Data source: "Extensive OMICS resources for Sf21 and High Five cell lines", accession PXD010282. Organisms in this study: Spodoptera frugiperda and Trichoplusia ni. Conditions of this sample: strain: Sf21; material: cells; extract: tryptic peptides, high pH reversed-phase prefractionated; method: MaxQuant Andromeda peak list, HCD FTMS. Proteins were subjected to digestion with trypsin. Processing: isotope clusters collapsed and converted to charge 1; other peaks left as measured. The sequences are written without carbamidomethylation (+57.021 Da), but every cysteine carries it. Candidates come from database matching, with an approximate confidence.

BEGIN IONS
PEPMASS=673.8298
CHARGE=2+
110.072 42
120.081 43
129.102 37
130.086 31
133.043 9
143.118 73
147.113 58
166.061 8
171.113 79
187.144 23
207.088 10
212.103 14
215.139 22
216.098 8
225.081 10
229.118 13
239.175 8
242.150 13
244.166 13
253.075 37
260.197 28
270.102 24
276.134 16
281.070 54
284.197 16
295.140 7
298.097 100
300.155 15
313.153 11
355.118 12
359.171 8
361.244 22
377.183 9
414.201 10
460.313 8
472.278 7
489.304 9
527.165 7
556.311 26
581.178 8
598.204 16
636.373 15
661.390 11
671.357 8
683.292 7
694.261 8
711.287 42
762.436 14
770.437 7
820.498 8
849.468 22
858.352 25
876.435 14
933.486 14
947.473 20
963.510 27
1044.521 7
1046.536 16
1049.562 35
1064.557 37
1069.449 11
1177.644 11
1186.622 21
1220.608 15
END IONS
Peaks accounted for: 147.113 (y1); 260.197 (y2); 361.244 (y3); 489.304 (y4); 636.373 (y5); 820.498 (y7); 1049.562 (y10); 1186.622 (y11); 298.097 (b2); 355.118 (b3); 527.165 (b5); 598.204 (b6); 711.287 (b7); 858.352 (b8); 129.102 (y1-H2O); 130.086 (y1-NH3); 472.278 (y4-NH3); 1069.449 (b10-H2O); 133.043 (a1); 270.102 (a2); 683.292 (a7); 187.144 (internal TL-CO); 215.139 (internal TL); 276.134 (internal FQ); 300.155 (internal DAL); 359.171 (internal FQT-H2O); 377.183 (internal FQT); 110.072 (imm H); 120.081 (imm F)
Assignment: CHGGDALFQTLK [firm, 99%]
Precursor mass error: +0.1 ppm
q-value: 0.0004
Measured neutral mass: 1345.645 Da
Order not shown by the fragments: G4-D5